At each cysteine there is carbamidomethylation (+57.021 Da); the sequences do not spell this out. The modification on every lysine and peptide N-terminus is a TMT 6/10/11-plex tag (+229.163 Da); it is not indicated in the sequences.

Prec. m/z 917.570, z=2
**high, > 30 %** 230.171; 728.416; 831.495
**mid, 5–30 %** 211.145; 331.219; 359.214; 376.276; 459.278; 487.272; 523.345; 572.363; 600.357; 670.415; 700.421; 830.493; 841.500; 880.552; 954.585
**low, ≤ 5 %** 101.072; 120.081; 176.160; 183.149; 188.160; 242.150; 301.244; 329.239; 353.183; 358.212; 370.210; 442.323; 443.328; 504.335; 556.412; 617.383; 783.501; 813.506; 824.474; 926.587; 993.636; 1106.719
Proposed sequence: EQLQLLPLFFK (confidence 99%)
PTMs: only the fixed ones
Molecular formula: C84[13C]8H146N16[15N]2O20
Theoretical neutral mass: 1833.1170 Da
Explained intensity: 67%
Bonds covered: 10 of 10
Taxon: Mus musculus
Neutral mass: 1833.125 Da
Residues the ladder does not order: none
Identified fragments:
  376.276 y1
  523.345 y2
  670.415 y3
  783.501 y4
  880.552 y5
  993.636 y6
  1106.719 y7
  359.214 b1
  487.272 b2
  600.357 b3
  728.416 b4
  841.500 b5
  954.585 b6
  824.474 b5-NH3
  331.219 a1
  459.278 a2
  572.363 a3
  700.421 a4
  813.506 a5
  926.587 a6
  183.149 int. LP-CO
  211.145 int. LP
  242.150 int. QL
  358.212 int. PLF
  370.210 int. QLQ
  101.072 imm(Q)
  120.081 imm(F)
  230.171 whole tag

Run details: Organism: Mus musculus. Sample details: material: skeletal muscle. The protease used was trypsin. The mass spectrometer was Q Exactive HF.